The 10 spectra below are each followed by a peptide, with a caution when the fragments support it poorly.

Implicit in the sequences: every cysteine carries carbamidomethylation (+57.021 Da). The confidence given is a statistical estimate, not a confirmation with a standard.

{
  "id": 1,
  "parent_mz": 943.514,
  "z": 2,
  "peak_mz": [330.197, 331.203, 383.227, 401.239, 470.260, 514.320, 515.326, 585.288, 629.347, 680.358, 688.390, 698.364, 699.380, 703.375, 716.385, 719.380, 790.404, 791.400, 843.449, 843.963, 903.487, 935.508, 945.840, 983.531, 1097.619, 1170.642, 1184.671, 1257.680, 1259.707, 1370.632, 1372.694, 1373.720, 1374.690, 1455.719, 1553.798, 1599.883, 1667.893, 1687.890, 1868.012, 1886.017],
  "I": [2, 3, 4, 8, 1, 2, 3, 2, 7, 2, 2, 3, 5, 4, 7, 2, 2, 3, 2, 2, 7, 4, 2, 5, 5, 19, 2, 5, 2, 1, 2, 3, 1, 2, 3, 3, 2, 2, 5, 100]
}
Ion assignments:
- y5, 703.375
- y6 +S, 790.404
- y7 +L, 903.487
- y10 +PGI, 1170.642
- y11 +S, 1257.680
- y12 +D, 1372.694
- y15(2+) +SII, 843.449
- b4, 401.239
- b5 +I, 514.320
- b6 +D, 629.347
- b7 +S, 716.385
- b10 +PGI, 983.531
- y15-H2O, 1667.893
- b4-H2O, 383.227
- b7-H2O, 698.364
- a7, 688.390
- parent, 1886.017
Suggested sequence: SISIIDSPGILSGEK[hydroxyisobutyryl]QR
Probability: 0.85
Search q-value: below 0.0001 | Stretches of unproven order: S1-I2, S3-I4, P8-I10, G13-R17

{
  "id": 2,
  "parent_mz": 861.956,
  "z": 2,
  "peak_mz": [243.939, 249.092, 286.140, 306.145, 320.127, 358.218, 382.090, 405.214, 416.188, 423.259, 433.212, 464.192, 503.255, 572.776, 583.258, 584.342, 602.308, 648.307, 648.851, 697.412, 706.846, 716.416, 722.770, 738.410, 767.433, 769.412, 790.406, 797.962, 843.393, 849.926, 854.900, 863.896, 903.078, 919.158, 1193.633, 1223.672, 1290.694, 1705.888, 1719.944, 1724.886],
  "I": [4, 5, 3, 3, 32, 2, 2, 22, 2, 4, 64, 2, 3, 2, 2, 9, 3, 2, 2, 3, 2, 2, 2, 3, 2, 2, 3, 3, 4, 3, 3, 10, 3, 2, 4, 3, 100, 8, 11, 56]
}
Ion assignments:
- y3 +YLK, 423.259
- y9, 1193.633
- y10 +P, 1290.694
- b2 +TM[Oxidation], 249.092
- b3 +A, 320.127
- b4 +I, 433.212
- a4, 405.214
Suggested sequence: TM[Oxidation]AIPQDALEK[hydroxyisobutyryl]YLK
Probability: 0.25
Alternative assignments: TM[Oxidation]AIPQDALEKYLK[hydroxyisobutyryl] 0.10
The peaks do not settle the modification site.

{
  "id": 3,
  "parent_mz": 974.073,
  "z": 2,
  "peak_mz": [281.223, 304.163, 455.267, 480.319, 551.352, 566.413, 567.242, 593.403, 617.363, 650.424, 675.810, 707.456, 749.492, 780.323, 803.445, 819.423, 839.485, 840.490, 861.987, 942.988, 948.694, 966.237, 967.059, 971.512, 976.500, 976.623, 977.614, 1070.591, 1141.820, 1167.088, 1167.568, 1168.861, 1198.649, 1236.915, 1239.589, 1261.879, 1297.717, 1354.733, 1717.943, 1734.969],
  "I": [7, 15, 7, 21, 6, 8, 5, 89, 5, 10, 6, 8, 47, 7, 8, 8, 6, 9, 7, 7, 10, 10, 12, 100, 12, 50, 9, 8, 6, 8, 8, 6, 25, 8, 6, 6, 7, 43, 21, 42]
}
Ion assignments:
- y2 +ER, 304.163
- y4 +K[hydroxyisobutyryl]V, 617.363
- y7 +PQE, 971.512
- y8 +V, 1070.591
- y9 +Q, 1198.649
- y10 +V, 1297.717
- y11 +G, 1354.733
- y14(2+) +PLI, 839.485
- y15 +G, 1734.969
- b5, 480.319
- b6 +I, 593.403
- b7 +G, 650.424
- b8 +V, 749.492
- b10 +QV, 976.623
- y15-NH3, 1717.943
Suggested sequence: VLGPLIGVQVPQEK[hydroxyisobutyryl]VER
Probability: 0.90
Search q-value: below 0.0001 | Stretches of unproven order: V1-L2, P4-L5, P11-E13, K14-V15, E16-R17

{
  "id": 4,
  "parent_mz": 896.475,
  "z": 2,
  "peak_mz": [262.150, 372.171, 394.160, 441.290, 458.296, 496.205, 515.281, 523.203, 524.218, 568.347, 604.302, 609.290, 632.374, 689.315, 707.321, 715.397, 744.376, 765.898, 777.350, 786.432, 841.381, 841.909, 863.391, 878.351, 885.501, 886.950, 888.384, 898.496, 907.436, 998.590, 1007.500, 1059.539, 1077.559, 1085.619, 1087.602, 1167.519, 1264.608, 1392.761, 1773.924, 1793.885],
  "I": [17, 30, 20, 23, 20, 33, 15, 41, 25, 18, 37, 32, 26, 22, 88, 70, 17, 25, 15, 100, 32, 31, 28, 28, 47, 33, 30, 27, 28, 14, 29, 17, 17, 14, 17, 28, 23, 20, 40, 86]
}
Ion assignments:
- y3 +PK[hydroxyisobutyryl]K, 458.296
- y5 +EQ, 715.397
- y6 +A, 786.432
- y7 +V, 885.501
- y8 +L, 998.590
- y9 +S, 1085.619
- b3 +TYE, 394.160
- b4 +E, 523.203
- b6 +IA, 707.321
- b8 +SL, 907.436
- y4-H2O, 568.347
- b6-H2O, 689.315
- b10-H2O, 1059.539
Suggested sequence: TYEEIASLVAEQPK[hydroxyisobutyryl]K
Probability: 0.75
Alternative assignments: TYEEIASLVAEQPKK[hydroxyisobutyryl] 0.15
The peaks do not settle the modification site.

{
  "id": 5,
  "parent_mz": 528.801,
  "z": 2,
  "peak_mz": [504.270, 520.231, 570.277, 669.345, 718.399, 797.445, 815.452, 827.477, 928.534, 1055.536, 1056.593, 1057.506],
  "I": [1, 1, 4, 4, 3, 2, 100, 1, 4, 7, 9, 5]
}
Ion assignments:
- y4, 504.270
- y5 +K[hydroxyisobutyryl], 718.399
- y6 +P, 815.452
- y7 +I, 928.534
- y6-H2O, 797.445
- parent, 1056.593
- int. PK[hydroxyisobutyryl]EE, 570.277
- int. PK[hydroxyisobutyryl]EEV, 669.345
Suggested sequence: AGIPK[hydroxyisobutyryl]EEVK
Probability: 0.90
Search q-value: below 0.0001 | Stretches of unproven order: A1-G2, E6-K9

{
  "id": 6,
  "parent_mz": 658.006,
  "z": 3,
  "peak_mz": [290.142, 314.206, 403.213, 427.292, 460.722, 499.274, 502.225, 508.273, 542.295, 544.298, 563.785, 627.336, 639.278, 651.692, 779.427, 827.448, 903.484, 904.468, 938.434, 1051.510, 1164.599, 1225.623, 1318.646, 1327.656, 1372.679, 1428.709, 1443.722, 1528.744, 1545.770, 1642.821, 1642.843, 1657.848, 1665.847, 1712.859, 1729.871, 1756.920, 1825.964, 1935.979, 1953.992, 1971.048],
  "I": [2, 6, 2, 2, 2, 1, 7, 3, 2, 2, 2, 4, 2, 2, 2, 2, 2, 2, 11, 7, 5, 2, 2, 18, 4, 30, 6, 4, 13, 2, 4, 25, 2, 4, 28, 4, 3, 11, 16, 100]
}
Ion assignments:
- y2 +DR, 290.142
- y4 +PD, 502.225
- y5 +H, 639.278
- y8 +GEL, 938.434
- y9 +I, 1051.510
- y10 +I, 1164.599
- y11 +Y, 1327.656
- y12 +T, 1428.709
- y13 +K[hydroxyisobutyryl], 1642.843
- y14 +S, 1729.871
- b4, 544.298
- y14-NH3, 1712.859
- b5-H2O, 627.336
- b7-H2O, 903.484
- b7-NH3, 904.468
- b14-NH3, 1665.847
Suggested sequence: ELSK[hydroxyisobutyryl]TYIIGELHPDDR
Probability: 0.90
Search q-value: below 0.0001 | Stretches of unproven order: E1-L2, G9-L11, P13-D14, D15-R16

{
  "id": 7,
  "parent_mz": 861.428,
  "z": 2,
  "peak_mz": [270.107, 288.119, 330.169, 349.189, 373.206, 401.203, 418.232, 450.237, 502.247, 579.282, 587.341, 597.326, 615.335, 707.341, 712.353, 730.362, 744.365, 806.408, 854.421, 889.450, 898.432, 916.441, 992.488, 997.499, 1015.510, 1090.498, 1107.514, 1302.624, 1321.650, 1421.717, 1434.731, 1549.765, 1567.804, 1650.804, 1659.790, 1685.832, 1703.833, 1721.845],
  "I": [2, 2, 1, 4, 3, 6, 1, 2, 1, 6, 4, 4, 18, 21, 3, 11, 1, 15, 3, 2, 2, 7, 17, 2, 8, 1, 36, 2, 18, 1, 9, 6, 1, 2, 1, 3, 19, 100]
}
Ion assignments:
- y3 +MAK, 349.189
- y4 +T, 450.237
- y5 +E, 579.282
- y6 +Q, 707.341
- y7 +V, 806.408
- y8 +W, 992.488
- y9 +D, 1107.514
- y10 +K[hydroxyisobutyryl], 1321.650
- y11 +L, 1434.731
- y12 +D, 1549.765
- y13 +T, 1650.804
- b3 +ATD, 288.119
- b4 +L, 401.203
- b5 +K[hydroxyisobutyryl], 615.335
- b6 +D, 730.362
- b7 +W, 916.441
- b8 +V, 1015.510
- y9-NH3, 1090.498
- b3-H2O, 270.107
- b5-H2O, 597.326
- b6-H2O, 712.353
- b7-H2O, 898.432
- b8-H2O, 997.499
- a4, 373.206
- a5, 587.341
- parent, 1721.845
- int. K[hydroxyisobutyryl]D, 330.169
Suggested sequence: ATDLK[hydroxyisobutyryl]DWVQETMAK
Probability: 0.90
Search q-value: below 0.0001 | Stretches of unproven order: M12-K14

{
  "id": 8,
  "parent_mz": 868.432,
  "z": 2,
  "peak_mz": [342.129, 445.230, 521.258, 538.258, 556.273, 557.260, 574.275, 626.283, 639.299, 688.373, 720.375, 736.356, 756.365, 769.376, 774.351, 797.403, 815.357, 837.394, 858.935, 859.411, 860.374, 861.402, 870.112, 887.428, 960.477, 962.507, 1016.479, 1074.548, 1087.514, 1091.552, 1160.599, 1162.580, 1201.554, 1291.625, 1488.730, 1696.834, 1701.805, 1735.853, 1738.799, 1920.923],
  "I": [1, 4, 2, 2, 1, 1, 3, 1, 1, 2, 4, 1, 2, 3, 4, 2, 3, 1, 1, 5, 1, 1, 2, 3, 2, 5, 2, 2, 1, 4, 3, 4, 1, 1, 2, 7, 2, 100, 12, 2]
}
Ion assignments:
- y6, 720.375
- y8 +LE, 962.507
- y9 +E, 1091.552
- y10 +A, 1162.580
- y11 +E, 1291.625
- b3 +TK[hydroxyisobutyryl]E, 445.230
- b4 +E, 574.275
- b6 +AE, 774.351
- b7 +L, 887.428
- b8 +E, 1016.479
- b9 +A, 1087.514
- b10 +N, 1201.554
- parent-H2O(2+), 859.411
- parent, 1735.853
Suggested sequence: TK[hydroxyisobutyryl]EEAELEANNVFR
Probability: 0.45

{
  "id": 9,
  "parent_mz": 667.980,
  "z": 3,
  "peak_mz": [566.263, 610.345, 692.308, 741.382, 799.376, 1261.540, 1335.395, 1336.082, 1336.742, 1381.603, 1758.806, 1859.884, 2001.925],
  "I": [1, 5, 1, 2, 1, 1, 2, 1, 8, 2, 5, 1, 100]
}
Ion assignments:
- y6, 610.345
- y7 +M, 741.382
- y13, 1381.603
- y15 +YK[hydroxyisobutyryl], 1758.806
- b11, 1261.540
- parent, 2001.925
Suggested sequence: SGVYK[hydroxyisobutyryl]HEAGDMMGGHAIR
Probability: 0.35

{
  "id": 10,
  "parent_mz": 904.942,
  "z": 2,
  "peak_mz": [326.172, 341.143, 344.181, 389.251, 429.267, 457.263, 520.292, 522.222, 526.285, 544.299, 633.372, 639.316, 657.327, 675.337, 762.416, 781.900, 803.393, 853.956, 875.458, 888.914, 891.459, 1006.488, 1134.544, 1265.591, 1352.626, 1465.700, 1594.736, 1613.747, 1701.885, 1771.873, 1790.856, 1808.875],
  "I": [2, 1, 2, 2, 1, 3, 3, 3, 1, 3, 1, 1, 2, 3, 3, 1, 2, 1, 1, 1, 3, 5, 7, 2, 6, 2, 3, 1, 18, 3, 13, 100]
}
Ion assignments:
- y2 +K[hydroxyisobutyryl]R, 389.251
- y3 +M, 520.292
- y4 +L, 633.372
- y5 +E, 762.416
- y6 +E, 891.459
- y7 +D, 1006.488
- y8 +Q, 1134.544
- y9 +M, 1265.591
- y10 +S, 1352.626
- y11 +L, 1465.700
- y12 +E, 1594.736
- b3 +LTE, 344.181
- b4 +L, 457.263
- b5 +S, 544.299
- b6 +M, 675.337
- b7 +Q, 803.393
- b3-H2O, 326.172
- b5-H2O, 526.285
- b6-H2O, 657.327
- a4, 429.267
- parent, 1808.875
Suggested sequence: LTELSMQDEELMK[hydroxyisobutyryl]R
Probability: 0.90
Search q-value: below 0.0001 | Stretches of unproven order: L1-T2, K13-R14

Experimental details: The biological source of the sample is Mus musculus. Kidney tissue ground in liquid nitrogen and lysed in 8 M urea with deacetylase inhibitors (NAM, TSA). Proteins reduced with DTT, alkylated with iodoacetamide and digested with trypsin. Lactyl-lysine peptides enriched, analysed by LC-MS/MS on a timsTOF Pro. Peptides were generated by digestion with trypsin. The mass spectrometer used for acquisition was timsTOF Pro. Charge deconvolution was applied to those fragments whose charge was readable.